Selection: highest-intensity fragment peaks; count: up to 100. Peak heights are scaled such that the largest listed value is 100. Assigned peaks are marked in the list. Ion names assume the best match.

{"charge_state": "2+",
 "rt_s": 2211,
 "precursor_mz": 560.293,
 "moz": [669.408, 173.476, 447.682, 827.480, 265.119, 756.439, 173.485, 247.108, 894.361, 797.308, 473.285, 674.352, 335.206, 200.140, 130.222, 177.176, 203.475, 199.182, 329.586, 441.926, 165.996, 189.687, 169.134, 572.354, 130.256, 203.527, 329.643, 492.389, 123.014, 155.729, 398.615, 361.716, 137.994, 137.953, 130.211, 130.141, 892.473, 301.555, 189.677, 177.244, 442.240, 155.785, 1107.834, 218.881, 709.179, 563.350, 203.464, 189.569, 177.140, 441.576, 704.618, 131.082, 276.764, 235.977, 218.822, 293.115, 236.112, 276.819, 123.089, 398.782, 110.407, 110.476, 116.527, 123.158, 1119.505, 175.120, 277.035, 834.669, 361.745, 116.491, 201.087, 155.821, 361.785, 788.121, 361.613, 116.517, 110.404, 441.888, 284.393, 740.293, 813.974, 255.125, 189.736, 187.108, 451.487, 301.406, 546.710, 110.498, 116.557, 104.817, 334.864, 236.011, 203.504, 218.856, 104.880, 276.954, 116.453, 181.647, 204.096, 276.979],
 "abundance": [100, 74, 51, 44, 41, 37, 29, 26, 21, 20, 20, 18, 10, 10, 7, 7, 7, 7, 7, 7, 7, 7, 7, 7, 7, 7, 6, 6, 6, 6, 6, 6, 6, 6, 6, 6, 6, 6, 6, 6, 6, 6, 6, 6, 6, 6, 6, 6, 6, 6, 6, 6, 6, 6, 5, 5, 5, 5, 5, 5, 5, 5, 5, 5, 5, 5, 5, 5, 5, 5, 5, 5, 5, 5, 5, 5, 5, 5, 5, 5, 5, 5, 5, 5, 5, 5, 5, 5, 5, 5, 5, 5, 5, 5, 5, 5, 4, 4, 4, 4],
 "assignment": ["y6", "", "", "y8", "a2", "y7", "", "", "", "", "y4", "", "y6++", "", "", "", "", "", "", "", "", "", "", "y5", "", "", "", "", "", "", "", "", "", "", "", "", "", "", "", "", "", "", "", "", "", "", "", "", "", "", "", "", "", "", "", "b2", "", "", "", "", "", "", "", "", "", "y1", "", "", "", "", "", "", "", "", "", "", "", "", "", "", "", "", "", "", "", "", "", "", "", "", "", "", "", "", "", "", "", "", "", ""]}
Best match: EYASPVNAIR (firm, 99%)
Formula: C49H78N14O16; Explained intensity: 28%; Cleavages seen: 6 of 9; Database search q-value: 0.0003; Protein match: LUD domain-containing protein (DVU_2138, Q72A59); Protein positions: 159-168; Species: Nitratidesulfovibrio vulgaris; Observed mass: 1118.571 Da; Residues the ladder does not order: E1-Y2, N7-I9

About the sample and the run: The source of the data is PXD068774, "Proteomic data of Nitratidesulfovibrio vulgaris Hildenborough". The material is from Nitratidesulfovibrio vulgaris str. Hildenborough. Experimental condition: strain: Hildenborough DSM 644; material: whole cell pellet; treatment: no sulfamethoxazole; dose: 0 µM; medium: hydrogen, acetate, sulfate; time: day 31, late stationary phase; extract: tryptic digest of crude extract. Enzyme used for proteolysis: trypsin. Acquisition: HCD on Orbitrap Fusion.